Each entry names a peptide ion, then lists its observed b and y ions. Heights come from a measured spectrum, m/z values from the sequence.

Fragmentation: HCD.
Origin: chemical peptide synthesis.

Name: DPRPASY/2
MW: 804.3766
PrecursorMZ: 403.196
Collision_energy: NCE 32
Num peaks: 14
182.081 100 y1
213.087 1 b2
233.624 3 b4(2+)
269.113 28 y2
269.143 2 b5(2+)
312.659 1 b6(2+)
345.682 3 y6(2+)
369.188 21 b3
437.203 4 y4
466.241 1 b4
537.278 9 b5
593.304 14 y5
624.310 7 b6
690.357 5 y6

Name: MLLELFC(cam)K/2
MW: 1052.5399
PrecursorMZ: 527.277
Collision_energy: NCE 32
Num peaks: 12
147.113 10 y1
245.132 49 b2
307.143 52 y2
358.216 6 b3
405.215 2 y6(2+)
454.212 30 y3
461.757 1 y7(2+)
487.258 3 b4
567.296 37 y4
696.339 48 y5
809.423 100 y6
922.507 30 y7

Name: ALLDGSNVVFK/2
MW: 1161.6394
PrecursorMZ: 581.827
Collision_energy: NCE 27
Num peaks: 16
147.113 7 y1
185.128 94 b2
294.181 16 y2
298.213 16 b3
393.250 11 y3
413.239 8 b4
489.766 35 y9(2+)
492.318 3 y4
546.308 5 y10(2+)
606.361 4 y5
693.393 6 y6
750.414 49 y7
770.404 2 b8
865.441 100 y8
869.473 1 b9
978.525 85 y9

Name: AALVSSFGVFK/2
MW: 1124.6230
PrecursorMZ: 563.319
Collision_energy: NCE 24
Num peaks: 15
143.081 14 b2
147.113 5 y1
256.166 46 b3
294.181 6 y2
355.234 12 b4
393.250 2 y3
442.266 5 b5
450.271 7 y4
492.282 15 y9(2+)
597.340 11 y5
684.372 16 y6
771.404 100 y7
832.456 2 b9
870.472 57 y8
983.556 20 y9

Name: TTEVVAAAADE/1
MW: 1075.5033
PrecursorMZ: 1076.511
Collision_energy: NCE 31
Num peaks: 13
148.060 8 y1
203.103 11 b2
263.087 13 y2
332.145 66 b3
334.124 10 y3
405.162 11 y4
431.214 100 b4
530.282 28 b5
601.319 46 b6
646.304 8 y7
672.356 45 b7
743.393 23 b8
814.430 8 b9

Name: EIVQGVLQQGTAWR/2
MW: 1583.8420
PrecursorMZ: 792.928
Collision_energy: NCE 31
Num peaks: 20
175.119 19 y1
243.134 54 b2
342.202 10 b3
361.198 12 y2
432.235 13 y3
470.261 2 b4
480.257 1 y8(2+)
527.282 10 b5
533.283 8 y4
590.305 35 y5
622.331 2 y11(2+)
626.351 6 b6
718.363 37 y6
846.422 51 y7
959.506 92 y8
995.552 4 b9
1058.574 18 y9
1115.596 100 y10
1243.654 41 y11
1342.723 16 y12